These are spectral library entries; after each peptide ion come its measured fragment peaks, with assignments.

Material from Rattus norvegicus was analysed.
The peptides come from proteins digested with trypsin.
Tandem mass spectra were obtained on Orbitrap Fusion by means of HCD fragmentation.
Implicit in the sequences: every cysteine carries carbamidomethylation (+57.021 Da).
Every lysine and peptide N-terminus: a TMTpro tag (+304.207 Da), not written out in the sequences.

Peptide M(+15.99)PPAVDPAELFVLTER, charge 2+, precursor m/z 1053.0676
141.102(27)
169.097(64)
173.500(184)
175.119(131) [y1]
230.170(82)
233.180(40)
248.194(26)
266.150(37) [internal PPA]
276.216(29)
298.140(92) [internal PAE]
304.162(27) [y2]
304.230(41)
305.214(227) [intact tag]
321.209(25)
337.224(25)
344.262(47)
348.256(27)
360.257(189)
361.228(51)
365.218(70) [internal PPAV]
383.192(89) [internal PAVD]
388.182(27) [y3-NH3]
388.252(498)
405.209(43) [y3]
411.224(47) [internal PAEL]
413.167(32) [internal DPAE]
418.299(30)
441.315(25)
451.320(57)
452.250(459) [b1]
480.245(211) [internal PPAVD]
518.293(36) [y4]
558.291(31) [internal PAELF]
617.361(28) [y5]
653.394(24) [b4-CH4SO]
657.361(26) [internal PAELFV]
752.464(25) [b5-CH4SO]
764.429(25) [y6]
777.377(24)
779.421(67)
816.461(27) [b5]
827.445(41) [y15^2+]
827.947(248)
867.489(84) [b6-CH4SO]
877.514(82) [y7]
931.486(39) [b6]
932.491(53)
1007.559(26)
1021.069(31) [precursor-CH4SO^2+]
1021.569(310)
1174.646(664) [y10]
1175.649(999)
1289.673(37) [y11]
1290.677(85)
1389.744(45)
1460.782(32)
1555.818(26)
1557.835(65)
1653.880(59) [y15]
1654.888(217)
1881.995(58)
1885.005(34)
1886.010(49)
1888.015(49)
Reliability: 0.99